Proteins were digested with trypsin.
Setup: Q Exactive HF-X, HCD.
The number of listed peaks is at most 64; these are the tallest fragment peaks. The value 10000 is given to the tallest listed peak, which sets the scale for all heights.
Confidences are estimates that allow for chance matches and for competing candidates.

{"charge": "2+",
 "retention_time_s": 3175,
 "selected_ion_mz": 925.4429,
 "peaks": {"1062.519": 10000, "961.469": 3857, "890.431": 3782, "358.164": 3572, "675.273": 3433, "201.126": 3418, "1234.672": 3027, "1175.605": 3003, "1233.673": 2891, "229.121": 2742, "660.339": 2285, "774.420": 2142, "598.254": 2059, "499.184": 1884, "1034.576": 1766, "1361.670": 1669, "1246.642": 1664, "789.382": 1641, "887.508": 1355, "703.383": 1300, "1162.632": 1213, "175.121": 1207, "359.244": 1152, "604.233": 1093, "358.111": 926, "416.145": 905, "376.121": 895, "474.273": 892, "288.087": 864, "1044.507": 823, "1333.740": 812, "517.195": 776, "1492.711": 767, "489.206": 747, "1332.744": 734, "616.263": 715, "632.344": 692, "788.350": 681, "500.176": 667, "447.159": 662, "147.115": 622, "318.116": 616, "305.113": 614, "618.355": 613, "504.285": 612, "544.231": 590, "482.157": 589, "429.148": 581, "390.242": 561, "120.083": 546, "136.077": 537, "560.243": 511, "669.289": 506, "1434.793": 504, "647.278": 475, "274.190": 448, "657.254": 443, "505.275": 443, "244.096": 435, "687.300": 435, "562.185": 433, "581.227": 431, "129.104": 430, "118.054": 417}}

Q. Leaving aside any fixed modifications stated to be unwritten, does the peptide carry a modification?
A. No, there is none to report.

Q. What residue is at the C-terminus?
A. Arginine, R.

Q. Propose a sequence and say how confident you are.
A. DIEMDAITATEGEDAIR - high

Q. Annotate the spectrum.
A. 175.121 (y1 +R); 359.244 (y3 +AI); 474.273 (y4 +D); 660.339 (y6 +GE); 789.382 (y7 +E); 890.431 (y8 +T); 961.469 (y9 +A); 1062.519 (y10 +T); 1175.605 (y11 +I); 1246.642 (y12 +A); 1361.670 (y13 +D); 1492.711 (y14 +M); 229.121 (b2 +DI); 358.164 (b3 +E); 489.206 (b4 +M); 604.233 (b5 +D); 675.273 (b6 +A); 1044.507 (y10-H2O); 201.126 (a2); 647.278 (a6); 318.116 (int(MDA)); 358.111 (int(EMD-H2O)); 376.121 (int(EMD)); 447.159 (int(EMDA))

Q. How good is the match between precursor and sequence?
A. Calculated m/z: 925.4278; error: +16.3 ppm.

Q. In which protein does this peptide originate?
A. PTS cellobiose transporter subunit IIB (KII88_03070, A0AB35FY55, Leuconostoc gelidum), residues 31 to 47 (shared; other genes: 1).

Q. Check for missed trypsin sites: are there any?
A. There are none.